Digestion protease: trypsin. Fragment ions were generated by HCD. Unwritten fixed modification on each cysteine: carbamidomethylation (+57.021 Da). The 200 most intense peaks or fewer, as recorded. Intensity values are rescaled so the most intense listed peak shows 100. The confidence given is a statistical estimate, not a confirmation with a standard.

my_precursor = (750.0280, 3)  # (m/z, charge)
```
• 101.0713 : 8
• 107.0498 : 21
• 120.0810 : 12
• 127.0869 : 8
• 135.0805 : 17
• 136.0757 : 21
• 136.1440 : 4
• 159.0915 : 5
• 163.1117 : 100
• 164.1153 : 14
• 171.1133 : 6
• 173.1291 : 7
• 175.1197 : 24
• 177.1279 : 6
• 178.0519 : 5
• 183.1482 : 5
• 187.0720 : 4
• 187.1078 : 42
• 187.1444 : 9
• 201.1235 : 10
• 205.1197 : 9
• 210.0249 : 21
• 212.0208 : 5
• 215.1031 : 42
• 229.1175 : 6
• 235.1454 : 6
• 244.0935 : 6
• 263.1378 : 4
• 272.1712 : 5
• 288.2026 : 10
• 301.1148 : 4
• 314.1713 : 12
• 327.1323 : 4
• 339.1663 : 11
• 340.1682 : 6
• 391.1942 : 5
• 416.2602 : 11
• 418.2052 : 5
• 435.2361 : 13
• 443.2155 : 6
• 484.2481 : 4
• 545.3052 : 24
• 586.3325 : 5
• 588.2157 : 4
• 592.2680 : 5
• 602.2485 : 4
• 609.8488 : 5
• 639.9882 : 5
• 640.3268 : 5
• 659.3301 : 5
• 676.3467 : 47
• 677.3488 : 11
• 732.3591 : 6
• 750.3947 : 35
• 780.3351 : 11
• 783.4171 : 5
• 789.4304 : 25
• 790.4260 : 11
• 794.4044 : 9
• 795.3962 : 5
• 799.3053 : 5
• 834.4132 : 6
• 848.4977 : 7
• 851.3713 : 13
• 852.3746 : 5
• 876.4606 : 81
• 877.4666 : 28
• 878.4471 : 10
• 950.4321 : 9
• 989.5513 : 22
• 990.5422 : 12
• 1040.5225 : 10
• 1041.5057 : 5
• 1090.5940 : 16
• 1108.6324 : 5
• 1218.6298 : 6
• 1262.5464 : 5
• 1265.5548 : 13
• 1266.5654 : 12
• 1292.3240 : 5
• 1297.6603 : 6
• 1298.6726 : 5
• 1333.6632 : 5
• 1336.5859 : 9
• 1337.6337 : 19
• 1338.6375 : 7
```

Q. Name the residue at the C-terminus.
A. R (arginine).

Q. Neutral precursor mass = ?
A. That works out to 2247.062 Da: (m/z − 1.00728) × 3.

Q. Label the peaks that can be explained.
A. 175.1197 [y1 +R], 288.2026 [y2 +L], 416.2602 [y3 +Q], 545.3052 [y4 +E], 676.3467 [y5 +M], 789.4304 [y6 +L], 876.4606 [y7 +S], 989.5513 [y8 +L], 1090.5940 [y9 +T], 1333.6632 [y11 +DQ], 215.1031 [b2 +DV], 314.1713 [b3 +V], 443.2155 [b4 +E], 187.1078 [a2], 173.1291 [LS-CO internal], 187.0720 [GE internal], 201.1235 [LS internal], 229.1175 [VE internal], 244.0935 [EN internal], 301.1148 [ENG internal], 101.0713 [imm. Q], 677.3488 [y5 iso1], 877.4666 [y7 iso1]

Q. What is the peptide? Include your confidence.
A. DVVENGETADQTLSLMEQLR
Confidence: almost certain
Close rivals: none in contention

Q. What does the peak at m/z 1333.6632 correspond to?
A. The signal at m/z 1333.6632 corresponds to y11, namely the last 11 residues (DQTLSLMEQLR), charge 1+.